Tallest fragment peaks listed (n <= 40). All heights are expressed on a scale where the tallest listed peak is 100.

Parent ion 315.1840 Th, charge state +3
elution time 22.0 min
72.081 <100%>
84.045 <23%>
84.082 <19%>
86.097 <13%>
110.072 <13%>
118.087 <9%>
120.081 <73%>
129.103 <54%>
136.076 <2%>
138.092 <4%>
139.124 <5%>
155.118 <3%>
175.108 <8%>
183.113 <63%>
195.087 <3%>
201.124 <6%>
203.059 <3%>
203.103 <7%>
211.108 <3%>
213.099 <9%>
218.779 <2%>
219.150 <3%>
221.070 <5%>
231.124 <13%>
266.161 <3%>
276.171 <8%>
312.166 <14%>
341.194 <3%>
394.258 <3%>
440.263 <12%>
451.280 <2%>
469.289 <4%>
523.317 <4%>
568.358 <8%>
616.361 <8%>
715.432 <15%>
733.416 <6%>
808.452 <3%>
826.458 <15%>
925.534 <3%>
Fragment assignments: y1 at 118.087 | y2 at 175.108 | y3 at 312.166 | y4 at 440.263 | y5 at 568.358 | y6 at 715.432 | b7 at 826.458 | y5-NH3++ at 276.171 | b2-H2O at 211.108 | b7-H2O at 808.452 | a2 at 201.124 | internal-HG at 195.087 | internal-KH at 266.161 | internal-KKH at 394.258 | internal-KKHG at 451.280 | Imm-V at 72.081 | Imm-E-H2O at 84.045 | Imm-K-NH3 at 84.082 | Imm-H at 110.072 | Imm-F at 120.081
Best hit: EVFKKHGV (99%)
Mods: none
Chemical formula: C44H70N12O11
Calculated mass: 942.5287 Da
Precursor error: +1.6 ppm
Bonds covered: 6 of 7
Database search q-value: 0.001
Source protein: Malate dehydrogenase, mitochondrial (MDH2, P40926)
Protein positions: 153-160
Organism: Homo sapiens
Residues the ladder does not order: E1-V2

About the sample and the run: Species of origin: Homo sapiens. Sample details: extract: MHC class I immunoprecipitated peptides. No protease was added before measurement. The mass spectrometer used for acquisition was orbitrap.